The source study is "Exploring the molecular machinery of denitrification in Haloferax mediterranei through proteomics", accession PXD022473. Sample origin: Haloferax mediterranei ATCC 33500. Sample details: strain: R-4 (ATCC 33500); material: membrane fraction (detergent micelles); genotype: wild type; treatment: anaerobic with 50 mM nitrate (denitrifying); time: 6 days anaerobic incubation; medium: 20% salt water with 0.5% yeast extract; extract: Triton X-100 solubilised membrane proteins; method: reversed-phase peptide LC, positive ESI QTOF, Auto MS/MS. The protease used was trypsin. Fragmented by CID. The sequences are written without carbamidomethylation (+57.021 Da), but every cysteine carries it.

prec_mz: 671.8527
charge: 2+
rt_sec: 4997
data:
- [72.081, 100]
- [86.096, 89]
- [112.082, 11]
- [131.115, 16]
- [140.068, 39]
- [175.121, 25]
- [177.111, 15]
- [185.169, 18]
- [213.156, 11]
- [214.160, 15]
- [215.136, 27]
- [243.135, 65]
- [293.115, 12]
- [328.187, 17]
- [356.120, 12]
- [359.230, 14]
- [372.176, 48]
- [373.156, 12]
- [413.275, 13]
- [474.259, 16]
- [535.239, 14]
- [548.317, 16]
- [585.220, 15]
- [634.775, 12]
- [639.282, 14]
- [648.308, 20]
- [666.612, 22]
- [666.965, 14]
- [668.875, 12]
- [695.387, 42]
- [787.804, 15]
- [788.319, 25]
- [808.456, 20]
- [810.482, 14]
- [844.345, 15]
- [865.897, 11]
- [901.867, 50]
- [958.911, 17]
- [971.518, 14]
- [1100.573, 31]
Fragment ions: [(175.121, "y1 +R"), (548.317, "y4 +PIY"), (695.387, "y5 +F"), (1100.573, "y8 +EYI"), (243.135, "b2 +IE"), (372.176, "b3 +E"), (535.239, "b4 +Y"), (215.136, "a2"), (86.096, "Imm-L/I")]
Best hit: IEEYIFPIYR (prob. 0.99)
Intensity explained: 37%
Bonds covered: 6 of 9
Organism: Haloferax mediterranei
Precursor neutral mass: 1341.691 Da